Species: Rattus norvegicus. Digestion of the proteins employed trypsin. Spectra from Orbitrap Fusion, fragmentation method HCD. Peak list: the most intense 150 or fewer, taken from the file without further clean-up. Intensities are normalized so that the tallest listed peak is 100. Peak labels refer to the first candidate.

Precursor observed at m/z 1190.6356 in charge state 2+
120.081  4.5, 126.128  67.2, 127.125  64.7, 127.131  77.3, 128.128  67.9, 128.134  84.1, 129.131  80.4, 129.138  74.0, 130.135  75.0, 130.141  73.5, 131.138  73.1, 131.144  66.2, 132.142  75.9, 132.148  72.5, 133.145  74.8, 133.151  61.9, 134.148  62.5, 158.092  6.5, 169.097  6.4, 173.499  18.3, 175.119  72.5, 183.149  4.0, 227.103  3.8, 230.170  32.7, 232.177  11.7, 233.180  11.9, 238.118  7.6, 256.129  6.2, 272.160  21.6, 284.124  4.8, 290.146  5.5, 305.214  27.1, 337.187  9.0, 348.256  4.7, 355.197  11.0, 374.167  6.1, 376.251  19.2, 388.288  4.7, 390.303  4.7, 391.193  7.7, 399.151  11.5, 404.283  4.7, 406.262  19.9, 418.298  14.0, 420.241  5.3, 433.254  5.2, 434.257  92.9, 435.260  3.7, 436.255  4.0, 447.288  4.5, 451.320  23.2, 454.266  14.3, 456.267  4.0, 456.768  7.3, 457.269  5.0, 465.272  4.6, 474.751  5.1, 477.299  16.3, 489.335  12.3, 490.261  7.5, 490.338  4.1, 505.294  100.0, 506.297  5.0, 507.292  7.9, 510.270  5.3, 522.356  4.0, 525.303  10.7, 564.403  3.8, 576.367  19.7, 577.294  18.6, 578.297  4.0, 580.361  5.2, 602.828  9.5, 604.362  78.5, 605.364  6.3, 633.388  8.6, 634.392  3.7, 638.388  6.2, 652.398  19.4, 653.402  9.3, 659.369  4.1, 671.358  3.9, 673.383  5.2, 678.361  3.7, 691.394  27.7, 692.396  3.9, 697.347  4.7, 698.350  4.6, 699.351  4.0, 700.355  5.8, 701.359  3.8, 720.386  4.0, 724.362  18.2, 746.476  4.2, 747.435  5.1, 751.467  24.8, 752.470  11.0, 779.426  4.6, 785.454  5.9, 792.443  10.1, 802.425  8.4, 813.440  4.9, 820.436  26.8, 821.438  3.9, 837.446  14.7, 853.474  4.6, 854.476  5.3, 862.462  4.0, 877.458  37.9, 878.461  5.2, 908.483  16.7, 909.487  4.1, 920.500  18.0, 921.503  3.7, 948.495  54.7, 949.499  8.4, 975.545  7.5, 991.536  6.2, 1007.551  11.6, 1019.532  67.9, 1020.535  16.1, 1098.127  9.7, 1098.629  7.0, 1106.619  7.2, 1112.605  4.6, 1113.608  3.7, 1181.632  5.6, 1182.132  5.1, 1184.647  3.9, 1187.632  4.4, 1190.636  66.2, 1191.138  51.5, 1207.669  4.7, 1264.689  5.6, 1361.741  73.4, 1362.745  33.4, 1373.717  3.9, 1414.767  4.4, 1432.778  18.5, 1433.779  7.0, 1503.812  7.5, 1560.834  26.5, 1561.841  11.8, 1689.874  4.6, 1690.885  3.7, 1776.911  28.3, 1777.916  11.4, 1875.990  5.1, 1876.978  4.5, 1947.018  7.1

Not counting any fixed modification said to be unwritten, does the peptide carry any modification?
Yes, list a TMTpro tag on the N-terminus.

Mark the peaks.
y1 = 175.119, y2 = 290.146, y3 = 391.193, y4 = 490.261, y5 = 577.294, y6 = 724.362, y7 = 837.446, y8 = 908.483, y9 = 1007.551, y10 = 1106.619, y11 = 1207.669, y12 = 1264.689, y13 = 1361.741, y14 = 1432.778, y15 = 1503.812, y16 = 1560.834, y17 = 1689.874, y18 = 1776.911, y19 = 1875.990, y20 = 1947.018, b1 = 434.257, b2 = 505.294, b3 = 604.362, b4 = 691.394, b5 = 820.436, b6 = 877.458, b7 = 948.495, b8 = 1019.532, b12 = 1373.717, y1-NH3 = 158.092, y3-NH3 = 374.167, y14-H2O = 1414.767, b4-H2O = 673.383, b5-H2O = 802.425, a1 = 406.262, a2 = 477.299, a3 = 576.367, a5 = 792.443, a7 = 920.500, a8 = 991.536, parent-H2O(2+) = 1181.632, parent(2+) = 1190.636, AP internal = 169.097, PGT-H2O internal = 238.118, PGT internal = 256.129, PGTV internal = 355.197, PGTVV internal = 454.266, PGTVVA internal = 525.303, immonium F = 120.081, tag ion = 305.214, reporter = 126.128, reporter = 127.125, reporter = 127.131, reporter = 128.128, reporter = 128.134, reporter = 129.131, reporter = 129.138, reporter = 130.135, reporter = 130.141, reporter = 131.138, reporter = 131.144, reporter = 132.142, reporter = 132.148, reporter = 133.145, reporter = 133.151, reporter = 134.148, b1 M+1 = 435.260, b2 M+1 = 506.297, y5 M+1 = 578.297, b3 M+1 = 605.364, b4 M+1 = 692.396, b5 M+1 = 821.438, b6 M+1 = 878.461, y8 M+1 = 909.487, a7 M+1 = 921.503, b7 M+1 = 949.499, b8 M+1 = 1020.535, parent-H2O(2+) M+1 = 1182.132, parent(2+) M+1 = 1191.138, y13 M+1 = 1362.745, y14 M+1 = 1433.779, y16 M+1 = 1561.841, y17 M+1 = 1690.885, y18 M+1 = 1777.916, y19 M+1 = 1876.978

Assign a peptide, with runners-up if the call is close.
[TMTpro]-EAVSEGAAPGTVVALFSVTDR, probability 0.99

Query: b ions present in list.
b1, b2, b3, b4, b5, b6, b7, b8 and b12.

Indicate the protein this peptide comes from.
Protocadherin 10 (Pcdh10, D3ZRX7), residues 365 to 385; number of other genes with the same peptide: 1.

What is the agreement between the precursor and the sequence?
The error is -1.7 ppm, given a calculated m/z of 1190.6376.

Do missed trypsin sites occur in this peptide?
The peptide contains none.